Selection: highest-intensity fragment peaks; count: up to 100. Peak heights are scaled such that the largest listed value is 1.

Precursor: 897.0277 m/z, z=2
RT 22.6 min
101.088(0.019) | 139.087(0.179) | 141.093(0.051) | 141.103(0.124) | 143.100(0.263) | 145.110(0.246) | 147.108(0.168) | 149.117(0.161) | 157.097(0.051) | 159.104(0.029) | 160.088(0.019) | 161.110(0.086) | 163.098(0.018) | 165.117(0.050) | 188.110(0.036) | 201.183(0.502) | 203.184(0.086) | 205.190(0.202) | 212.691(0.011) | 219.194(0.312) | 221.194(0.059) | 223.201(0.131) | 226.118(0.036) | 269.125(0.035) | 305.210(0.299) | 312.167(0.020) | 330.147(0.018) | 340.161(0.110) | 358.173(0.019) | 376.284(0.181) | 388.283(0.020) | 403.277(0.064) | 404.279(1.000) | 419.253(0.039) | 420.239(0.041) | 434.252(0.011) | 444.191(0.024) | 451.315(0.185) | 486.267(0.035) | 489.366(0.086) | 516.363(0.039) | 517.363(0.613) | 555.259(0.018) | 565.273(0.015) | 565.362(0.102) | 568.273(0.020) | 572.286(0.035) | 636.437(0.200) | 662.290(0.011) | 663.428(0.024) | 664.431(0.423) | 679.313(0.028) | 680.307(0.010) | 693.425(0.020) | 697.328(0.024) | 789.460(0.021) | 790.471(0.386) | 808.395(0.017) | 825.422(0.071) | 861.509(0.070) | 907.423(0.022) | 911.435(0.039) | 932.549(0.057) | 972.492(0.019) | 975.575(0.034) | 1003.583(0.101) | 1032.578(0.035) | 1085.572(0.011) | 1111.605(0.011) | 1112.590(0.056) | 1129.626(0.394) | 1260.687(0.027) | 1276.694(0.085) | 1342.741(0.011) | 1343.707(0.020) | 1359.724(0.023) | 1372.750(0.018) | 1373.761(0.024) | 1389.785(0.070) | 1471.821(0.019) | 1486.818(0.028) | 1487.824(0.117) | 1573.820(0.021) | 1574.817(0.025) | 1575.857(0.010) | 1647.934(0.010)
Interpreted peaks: y1+ (451.315); y2+ (565.362); y3+ (693.425); y4+ (790.471); y5+ (861.509); y7+ (1032.578); y8+ (1129.626); y9+ (1276.694); y10+ (1389.785); b1+ (404.279); b2+ (517.363); b3+ (664.431); b6+ (932.549); b7+ (1003.583); b10+ (1342.741); y8-NH3+ (1112.590); y10-NH3+ (1372.750); a1+ (376.284); a2+ (489.366); a3+ (636.437); int. PQ (226.118); int. PGN (269.125); int. PQN (340.161); int. PGNAPQ (565.273); tag ion (305.210); y10-NH3+ isotope (1373.761)
Suggested sequence: (itraq8)-VLFPGNAPQNK(itraq8) (99%)
Mods: an iTRAQ 8-plex tag on the N-terminus and an iTRAQ 8-plex tag on K11
Formula: C68[13C]14H133N21[15N]2O21
Calculated mass: 1792.0457 Da
Bonds covered: 9 of 10
Measured neutral mass: 1792.041 Da
Residues the ladder does not order: G5-N6

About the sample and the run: The analysed material came from Acanthochromis polyacanthus. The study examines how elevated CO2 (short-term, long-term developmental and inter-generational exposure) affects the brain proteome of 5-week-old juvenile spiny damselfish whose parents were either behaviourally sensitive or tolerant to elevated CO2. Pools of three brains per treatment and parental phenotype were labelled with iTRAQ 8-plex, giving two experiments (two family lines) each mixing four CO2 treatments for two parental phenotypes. Sample details: material: whole brain; time: juvenile, 5 weeks old; extract: protein, tryptic peptides, SCX fractionated; mixed channels: control and elevated CO2 (short-term, long-term, inter-generational) for sensitive and tolerant parental phenotypes. Digestion enzyme: trypsin. Data acquired on Q Exactive HF.